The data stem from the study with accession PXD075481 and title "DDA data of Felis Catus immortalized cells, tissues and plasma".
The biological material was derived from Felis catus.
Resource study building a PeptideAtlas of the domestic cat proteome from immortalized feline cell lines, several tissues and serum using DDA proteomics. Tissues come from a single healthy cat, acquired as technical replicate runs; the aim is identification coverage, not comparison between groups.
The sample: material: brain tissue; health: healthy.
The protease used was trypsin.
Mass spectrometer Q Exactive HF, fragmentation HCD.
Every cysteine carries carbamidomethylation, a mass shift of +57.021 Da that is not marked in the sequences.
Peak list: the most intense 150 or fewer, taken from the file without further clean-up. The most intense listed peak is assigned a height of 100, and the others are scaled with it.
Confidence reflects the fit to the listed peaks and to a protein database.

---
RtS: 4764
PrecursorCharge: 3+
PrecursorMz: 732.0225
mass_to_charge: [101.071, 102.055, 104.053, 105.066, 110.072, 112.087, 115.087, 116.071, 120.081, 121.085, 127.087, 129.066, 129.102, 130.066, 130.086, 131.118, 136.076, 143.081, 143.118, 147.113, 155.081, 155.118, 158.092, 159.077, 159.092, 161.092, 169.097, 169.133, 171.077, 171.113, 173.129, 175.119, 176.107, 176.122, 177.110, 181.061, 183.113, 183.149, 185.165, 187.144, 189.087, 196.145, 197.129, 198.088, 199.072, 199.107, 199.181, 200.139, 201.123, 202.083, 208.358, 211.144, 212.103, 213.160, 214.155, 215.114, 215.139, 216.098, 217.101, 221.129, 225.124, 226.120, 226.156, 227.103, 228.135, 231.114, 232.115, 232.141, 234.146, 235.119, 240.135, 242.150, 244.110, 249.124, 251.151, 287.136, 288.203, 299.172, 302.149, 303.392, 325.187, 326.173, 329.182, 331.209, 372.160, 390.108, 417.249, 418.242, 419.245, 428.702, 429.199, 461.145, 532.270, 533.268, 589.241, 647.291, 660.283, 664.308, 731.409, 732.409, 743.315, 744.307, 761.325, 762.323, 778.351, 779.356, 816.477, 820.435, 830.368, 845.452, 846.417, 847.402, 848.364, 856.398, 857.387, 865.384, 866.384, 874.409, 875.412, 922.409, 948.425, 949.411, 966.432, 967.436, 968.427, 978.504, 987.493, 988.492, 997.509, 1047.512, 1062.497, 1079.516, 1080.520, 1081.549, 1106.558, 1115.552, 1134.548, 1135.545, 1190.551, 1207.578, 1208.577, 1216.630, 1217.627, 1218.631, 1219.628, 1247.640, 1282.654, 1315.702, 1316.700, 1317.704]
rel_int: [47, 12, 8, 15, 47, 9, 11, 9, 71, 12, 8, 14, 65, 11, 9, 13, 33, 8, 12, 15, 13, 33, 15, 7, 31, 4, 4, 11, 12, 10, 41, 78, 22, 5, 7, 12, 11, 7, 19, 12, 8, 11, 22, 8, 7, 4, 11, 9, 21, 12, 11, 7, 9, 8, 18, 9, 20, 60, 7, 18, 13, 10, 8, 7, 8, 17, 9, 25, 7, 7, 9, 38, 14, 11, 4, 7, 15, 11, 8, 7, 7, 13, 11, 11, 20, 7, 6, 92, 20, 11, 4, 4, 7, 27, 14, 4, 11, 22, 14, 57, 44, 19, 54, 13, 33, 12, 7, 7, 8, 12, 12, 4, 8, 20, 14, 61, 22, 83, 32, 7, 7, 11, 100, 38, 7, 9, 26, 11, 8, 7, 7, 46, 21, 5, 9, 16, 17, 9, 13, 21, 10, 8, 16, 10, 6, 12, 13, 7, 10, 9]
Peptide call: KACNDATLIQITSNMDSVGR
Certainty: 99%
PTMs: only the fixed ones
Chemical formula: C88H152N28O33S2
Theoretical neutral mass: 2193.0518 Da
Intensity explained: 51%
Bond coverage: 16 of 19
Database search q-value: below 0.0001
Source protein: G protein subunit beta 4 (GNB4, A0ABI7Z5G8)
Species: Felis catus
Precursor neutral mass: 2193.046 Da
Peak labels: imm. Q (101.07); imm. M (104.05); imm. R-NH3 (112.09); y(1)-NH3 (158.09); int. TS-CO (161.09); int. TS-H2O (171.08); y(1) (175.12); y(1) isotope (176.12); b(2)-NH3 (183.11); int. TL-CO (187.14); int. TS (189.09); int. TL-H2O (197.13); b(2) (200.14); int. SN (202.08); int. IQ-CO (214.16); y(2)-NH3 (215.11); int. TL (215.14); y(2) (232.14); int. IQ (242.15); y(3) (331.21); b(7)-H2O^2 (372.16); int. CND (390.11); y(4) (418.24); y(4) isotope (419.25); b(8)-H2O^2 (428.70); b(8)-H2O^2 isotope (429.20); int. ACND (461.15); y(5) (533.27); b(5) (589.24); b(6) (660.28); y(6) (664.31); b(7)-H2O (743.32); b(7) (761.33); b(7) isotope (762.32); y(7) (778.35); y(7) isotope (779.36); a(8) (846.42); y(8)-NH3 (848.36); b(8)-H2O (856.40); b(8)-NH3 (857.39); y(8) (865.38); y(8) isotope (866.38); b(8) (874.41); b(8) isotope (875.41); y(9)-H2O (948.43); y(9)-NH3 (949.41); y(9) (966.43); y(9) isotope (967.44); b(9) (987.49); b(9) isotope (988.49); y(10)-NH3 (1062.50); y(10) (1079.52); y(10) isotope (1080.52); b(10) (1115.55); y(11)-NH3 (1190.55); y(11) (1207.58); y(11) isotope (1208.58)